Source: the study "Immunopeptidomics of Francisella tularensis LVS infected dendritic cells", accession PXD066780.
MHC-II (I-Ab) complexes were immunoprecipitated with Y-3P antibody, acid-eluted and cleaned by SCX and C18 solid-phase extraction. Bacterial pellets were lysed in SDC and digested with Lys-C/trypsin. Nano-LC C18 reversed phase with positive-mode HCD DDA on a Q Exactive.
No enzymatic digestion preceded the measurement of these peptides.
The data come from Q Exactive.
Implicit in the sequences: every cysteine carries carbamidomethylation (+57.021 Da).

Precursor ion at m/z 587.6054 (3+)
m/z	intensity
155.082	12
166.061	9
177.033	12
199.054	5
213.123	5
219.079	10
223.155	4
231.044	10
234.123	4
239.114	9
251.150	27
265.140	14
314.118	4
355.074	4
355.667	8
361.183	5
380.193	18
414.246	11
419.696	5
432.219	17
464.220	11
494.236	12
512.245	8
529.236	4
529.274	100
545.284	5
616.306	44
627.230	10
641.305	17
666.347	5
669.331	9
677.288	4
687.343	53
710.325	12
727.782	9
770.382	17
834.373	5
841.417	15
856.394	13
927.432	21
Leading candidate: IHENFSQAM(+15.99)ASPAARD (99%)
Modifications: oxidation on M9
Formula: C73H113N23O26S
Error: -0.2 ppm
Share of listed intensity explained: 78%
Bonds covered: 11 of 15
Protein: Coiled-coil domain-containing protein 93 (Ccdc93, Q7TQK5)
Neutral mass: 1759.794 Da
Labelled peaks: 529.274 (y5); 687.343 (y7); 616.306 (y6); 251.150 (b2); 927.432 (b8); 380.193 (b3); 432.219 (y4); 770.382 (y8-CH4SO); 641.305 (b5); 841.417 (y9-CH4SO); 265.140 (y5++); 856.394 (b7); 710.325 (b6-H2O); 494.236 (b4); 464.220 (b8++); 219.079 (internal AM(+15.99)); 669.331 (y7-H2O); 512.245 (y5-NH3); 355.667 (b6-H2O++); 419.696 (b7-H2O++); 361.183 (y3); 834.373 (y8); 223.155 (a2)